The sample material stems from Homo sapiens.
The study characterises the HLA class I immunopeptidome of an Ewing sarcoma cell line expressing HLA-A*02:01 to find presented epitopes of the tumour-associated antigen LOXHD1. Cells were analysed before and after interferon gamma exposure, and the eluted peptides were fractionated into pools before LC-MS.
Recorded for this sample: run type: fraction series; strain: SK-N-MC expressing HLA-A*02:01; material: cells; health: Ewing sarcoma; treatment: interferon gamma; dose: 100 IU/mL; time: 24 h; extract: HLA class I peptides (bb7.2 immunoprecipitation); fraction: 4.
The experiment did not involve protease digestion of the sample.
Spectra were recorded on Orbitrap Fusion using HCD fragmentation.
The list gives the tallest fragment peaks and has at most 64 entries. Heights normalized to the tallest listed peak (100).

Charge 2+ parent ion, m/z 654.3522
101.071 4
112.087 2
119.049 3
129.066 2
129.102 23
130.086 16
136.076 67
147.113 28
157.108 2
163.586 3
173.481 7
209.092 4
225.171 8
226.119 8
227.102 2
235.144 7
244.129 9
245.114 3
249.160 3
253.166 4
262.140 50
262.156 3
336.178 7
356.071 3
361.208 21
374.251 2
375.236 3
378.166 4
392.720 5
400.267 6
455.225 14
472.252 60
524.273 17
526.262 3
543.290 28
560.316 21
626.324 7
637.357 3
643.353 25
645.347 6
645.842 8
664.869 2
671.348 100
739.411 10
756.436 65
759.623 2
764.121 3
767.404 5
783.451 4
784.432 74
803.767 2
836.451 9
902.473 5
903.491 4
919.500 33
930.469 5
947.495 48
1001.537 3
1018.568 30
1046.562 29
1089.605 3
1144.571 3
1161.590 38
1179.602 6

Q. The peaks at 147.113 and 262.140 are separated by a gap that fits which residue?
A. The residue matching the gap of 115.027 is aspartate (D), residue mass 115.027.

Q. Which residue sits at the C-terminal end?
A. K (lysine).

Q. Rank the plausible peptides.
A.
- RLSDAQIYVDK	99%

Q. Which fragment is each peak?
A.
101.071  imm Q
112.087  imm R-17
129.102  y1-18
130.086  y1-17
136.076  imm Y
147.113  y1
244.129  y2-18
245.114  y2-17
253.166  b2-17
262.140  y2
336.178  b6(2+)
361.208  y3
378.166  internal-YVD
392.720  b7(2+)
455.225  b4-17
472.252  b4
524.273  y4
526.262  b5-17
543.290  b5
637.357  y5
643.353  a6
645.347  precursor-18(2+)
645.842  precursor-17(2+)
671.348  b6
756.436  a7
767.404  b7-17
784.432  b7
836.451  y7
919.500  a8
930.469  b8-17
947.495  b8
1018.568  a9
1046.562  b9
1144.571  b10-17
1161.590  b10